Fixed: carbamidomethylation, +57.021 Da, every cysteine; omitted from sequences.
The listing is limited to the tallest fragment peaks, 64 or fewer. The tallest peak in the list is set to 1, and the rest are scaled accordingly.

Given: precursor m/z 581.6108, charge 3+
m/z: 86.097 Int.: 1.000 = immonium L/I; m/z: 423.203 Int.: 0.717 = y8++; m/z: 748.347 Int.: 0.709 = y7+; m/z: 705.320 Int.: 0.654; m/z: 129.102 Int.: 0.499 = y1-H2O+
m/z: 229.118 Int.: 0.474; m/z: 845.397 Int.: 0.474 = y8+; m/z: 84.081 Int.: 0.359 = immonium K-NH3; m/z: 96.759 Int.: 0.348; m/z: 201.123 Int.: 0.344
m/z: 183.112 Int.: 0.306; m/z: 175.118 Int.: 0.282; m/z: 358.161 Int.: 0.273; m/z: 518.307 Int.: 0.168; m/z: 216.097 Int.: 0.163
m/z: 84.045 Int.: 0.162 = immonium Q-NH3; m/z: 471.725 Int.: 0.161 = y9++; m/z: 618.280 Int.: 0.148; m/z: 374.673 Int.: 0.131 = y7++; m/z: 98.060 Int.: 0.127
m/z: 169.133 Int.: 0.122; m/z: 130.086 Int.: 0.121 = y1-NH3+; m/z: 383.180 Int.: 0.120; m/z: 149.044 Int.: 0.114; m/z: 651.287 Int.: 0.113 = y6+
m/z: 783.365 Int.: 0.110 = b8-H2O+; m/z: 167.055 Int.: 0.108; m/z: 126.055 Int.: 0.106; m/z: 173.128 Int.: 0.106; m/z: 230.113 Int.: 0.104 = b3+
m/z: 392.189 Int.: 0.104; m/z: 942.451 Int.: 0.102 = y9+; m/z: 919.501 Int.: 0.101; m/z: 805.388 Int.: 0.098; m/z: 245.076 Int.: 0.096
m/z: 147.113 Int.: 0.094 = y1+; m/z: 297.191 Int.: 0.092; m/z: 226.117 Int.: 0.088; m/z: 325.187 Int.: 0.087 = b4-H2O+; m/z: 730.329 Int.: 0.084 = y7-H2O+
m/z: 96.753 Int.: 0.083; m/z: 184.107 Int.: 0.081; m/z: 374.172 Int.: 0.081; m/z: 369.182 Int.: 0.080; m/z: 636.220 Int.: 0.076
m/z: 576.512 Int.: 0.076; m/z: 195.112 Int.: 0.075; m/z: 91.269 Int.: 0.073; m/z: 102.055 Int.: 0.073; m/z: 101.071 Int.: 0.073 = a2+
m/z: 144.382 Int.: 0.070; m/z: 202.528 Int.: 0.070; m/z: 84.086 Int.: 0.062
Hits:
  AGTLQDNTPPPSSDNTK, 90%
Monoisotopic mass: 1741.8119 Da | Intensity explained: 48% | Bonds covered: 6 of 16 | From protein: Uncharacterized protein (TRIADDRAFT_58983, B3S476)

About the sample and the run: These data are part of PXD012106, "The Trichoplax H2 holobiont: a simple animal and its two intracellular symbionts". The sample is from Trichoplax sp. H2. Sample conditions: material: whole animals. Digestion protease: trypsin. Acquisition: HCD on Q Exactive.